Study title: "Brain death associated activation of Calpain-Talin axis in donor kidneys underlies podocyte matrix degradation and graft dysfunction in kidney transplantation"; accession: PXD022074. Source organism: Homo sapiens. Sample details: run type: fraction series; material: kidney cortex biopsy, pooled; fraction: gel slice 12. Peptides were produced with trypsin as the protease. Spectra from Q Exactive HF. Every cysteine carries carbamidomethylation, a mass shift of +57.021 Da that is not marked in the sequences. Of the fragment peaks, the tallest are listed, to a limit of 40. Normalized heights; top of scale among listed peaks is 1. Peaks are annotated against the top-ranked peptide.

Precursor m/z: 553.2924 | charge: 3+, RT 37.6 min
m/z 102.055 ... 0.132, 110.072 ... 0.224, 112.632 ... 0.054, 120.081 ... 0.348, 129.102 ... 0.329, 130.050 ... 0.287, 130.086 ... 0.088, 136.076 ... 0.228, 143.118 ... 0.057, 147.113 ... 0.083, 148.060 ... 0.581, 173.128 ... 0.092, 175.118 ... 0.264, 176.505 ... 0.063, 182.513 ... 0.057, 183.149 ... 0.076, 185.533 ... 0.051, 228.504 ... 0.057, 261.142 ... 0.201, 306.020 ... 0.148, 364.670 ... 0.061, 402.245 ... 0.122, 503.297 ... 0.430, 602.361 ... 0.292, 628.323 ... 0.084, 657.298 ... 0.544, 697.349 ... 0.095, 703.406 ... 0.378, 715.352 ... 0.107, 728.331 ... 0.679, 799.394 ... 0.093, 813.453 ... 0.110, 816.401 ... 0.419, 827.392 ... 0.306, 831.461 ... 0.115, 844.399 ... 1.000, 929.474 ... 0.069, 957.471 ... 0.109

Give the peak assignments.
y1 (175.118); y4 (402.245); y5 (503.297); y6 (602.361); y7 (703.406); y8 (831.461); b7 (657.298); b8 (728.331); b8(2+) (364.670); b9 (827.392); y8-H2O (813.453); a1 (102.055)

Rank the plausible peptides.
ERAGGADAVQTVTGGLR, 99%

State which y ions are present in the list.
y1, y4, y5, y6, y7 and y8.

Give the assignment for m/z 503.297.
You are looking at y5 at m/z 503.297, which corresponds to the last 5 residues (TGGLR), charge 1+.

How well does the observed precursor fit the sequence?
Error in ppm: +0.6 (calculated m/z 553.2921).

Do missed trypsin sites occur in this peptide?
Yes; the enzyme missed 1, after R2.